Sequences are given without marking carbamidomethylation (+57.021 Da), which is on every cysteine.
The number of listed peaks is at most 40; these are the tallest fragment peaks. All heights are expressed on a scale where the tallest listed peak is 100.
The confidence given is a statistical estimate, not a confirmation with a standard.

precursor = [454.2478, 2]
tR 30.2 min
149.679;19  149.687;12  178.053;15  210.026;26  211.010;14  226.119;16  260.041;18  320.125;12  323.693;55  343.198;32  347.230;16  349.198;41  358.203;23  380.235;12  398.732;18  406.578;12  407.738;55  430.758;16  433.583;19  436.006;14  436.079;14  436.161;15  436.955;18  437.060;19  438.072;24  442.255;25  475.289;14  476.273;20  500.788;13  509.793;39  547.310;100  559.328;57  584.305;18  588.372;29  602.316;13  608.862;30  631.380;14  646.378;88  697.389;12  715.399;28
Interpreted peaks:
y3: 347.230
y5: 475.289
y6: 588.372
b3: 320.125
Assignment: DFGLAGTVK
How sure: high
Modified residues: none
Formula: C41H66N10O13
Calculated mass: 906.4811 Da
Precursor error: -0.0 ppm
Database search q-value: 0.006
Neutral mass: 906.481 Da
Order not shown by the fragments: D1-G3, A5-G6, T7-K9

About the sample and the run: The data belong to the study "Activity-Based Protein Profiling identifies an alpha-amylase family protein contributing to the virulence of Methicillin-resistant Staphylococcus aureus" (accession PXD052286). Sample organism: Staphylococcus aureus. Recorded for this sample: strain: USA300 JE2; material: cells; medium: tryptic soy agar with 100 mM MgCl2; time: 24 h growth; extract: streptavidin enrichment of probe-labelled proteins. Proteolytic enzyme: trypsin. Run on LTQ Orbitrap, fragmented with CID.